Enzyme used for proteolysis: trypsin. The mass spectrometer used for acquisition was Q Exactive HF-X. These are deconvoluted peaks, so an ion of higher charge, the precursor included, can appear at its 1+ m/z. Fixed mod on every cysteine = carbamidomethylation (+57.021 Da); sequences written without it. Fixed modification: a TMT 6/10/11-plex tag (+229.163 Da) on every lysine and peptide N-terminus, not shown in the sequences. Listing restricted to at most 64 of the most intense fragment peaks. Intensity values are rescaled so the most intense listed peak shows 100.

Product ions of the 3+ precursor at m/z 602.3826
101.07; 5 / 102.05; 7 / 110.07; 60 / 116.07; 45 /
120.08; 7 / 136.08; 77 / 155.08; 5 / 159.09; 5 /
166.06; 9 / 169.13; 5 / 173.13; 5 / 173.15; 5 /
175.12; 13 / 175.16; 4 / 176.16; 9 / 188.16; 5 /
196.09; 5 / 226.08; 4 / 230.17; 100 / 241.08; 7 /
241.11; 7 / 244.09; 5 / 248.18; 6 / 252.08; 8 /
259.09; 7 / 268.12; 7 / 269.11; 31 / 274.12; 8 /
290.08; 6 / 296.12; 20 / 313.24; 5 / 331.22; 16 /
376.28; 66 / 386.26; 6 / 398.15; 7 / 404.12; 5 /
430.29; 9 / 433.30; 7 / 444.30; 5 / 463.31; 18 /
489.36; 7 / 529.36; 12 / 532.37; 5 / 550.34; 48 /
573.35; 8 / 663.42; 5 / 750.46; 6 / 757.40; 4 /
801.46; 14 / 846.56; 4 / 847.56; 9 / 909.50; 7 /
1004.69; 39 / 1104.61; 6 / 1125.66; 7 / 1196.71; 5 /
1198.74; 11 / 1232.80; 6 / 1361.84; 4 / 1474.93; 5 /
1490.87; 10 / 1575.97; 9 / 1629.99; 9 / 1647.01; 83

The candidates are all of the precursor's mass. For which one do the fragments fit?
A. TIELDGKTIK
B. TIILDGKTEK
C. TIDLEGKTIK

A, i.e. TIELDGKTIK. Looking at matched b and y ions, we get 10 for A, 5 for B and 8 for C.

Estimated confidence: 0.99
Fragment matches:
376.28: y1
489.36: y2
1004.69: y5
1232.80: y7
1361.84: y8
1474.93: y9
331.22: b1
444.30: b2
573.35: b3
801.46: b5
102.05: imm E
230.17: intact tag